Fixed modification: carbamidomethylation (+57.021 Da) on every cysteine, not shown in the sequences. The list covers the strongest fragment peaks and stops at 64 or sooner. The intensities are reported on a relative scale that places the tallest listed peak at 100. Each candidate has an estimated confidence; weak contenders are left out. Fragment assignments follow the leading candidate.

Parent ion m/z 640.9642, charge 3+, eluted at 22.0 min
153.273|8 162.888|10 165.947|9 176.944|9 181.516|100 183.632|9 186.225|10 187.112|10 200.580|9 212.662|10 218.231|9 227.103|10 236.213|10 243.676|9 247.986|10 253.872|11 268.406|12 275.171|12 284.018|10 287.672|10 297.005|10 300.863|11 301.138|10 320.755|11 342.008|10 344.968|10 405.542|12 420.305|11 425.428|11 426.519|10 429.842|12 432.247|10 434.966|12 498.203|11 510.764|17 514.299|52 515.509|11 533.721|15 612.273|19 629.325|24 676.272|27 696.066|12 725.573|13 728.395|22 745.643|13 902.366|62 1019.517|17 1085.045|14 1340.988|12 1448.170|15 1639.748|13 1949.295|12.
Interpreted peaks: 275.171 y2 | 514.299 y5 | 612.273 b5-CH4SO | 629.325 y6 | 676.272 b5 | 728.395 y7 | 902.366 b7 | 1019.517 y9
Proposed peptide: RM(ox)QEDPEYQVDPAAQK
Est. probability: 0.90
Competing matches: nothing close
Chemical formula: C80H125N23O30S; Mass error: +1.3 ppm; Protein's organism: Chlamydomonas reinhardtii; Measured neutral mass: 1919.871 Da; Residues whose order the peaks leave open: R1-D5, P6-E7, Y8-Q9, P12-A14, Q15-K16

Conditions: Species sampled: Chlamydomonas reinhardtii. Conditions of this sample: strain: CC-4422 (dhc1b-3, mt+); genotype: dhc1b-3 temperature-sensitive dynein-2 heavy chain mutant; material: cilia; treatment: 34 °C for 10 hours, in situ DSSO cross-linking; medium: Tris-acetate-phosphate (TAP); extract: DSSO cross-linked peptides, size exclusion chromatography fraction; fraction: SEC C4. Digestion was done with trypsin. MS instrument: Orbitrap Eclipse.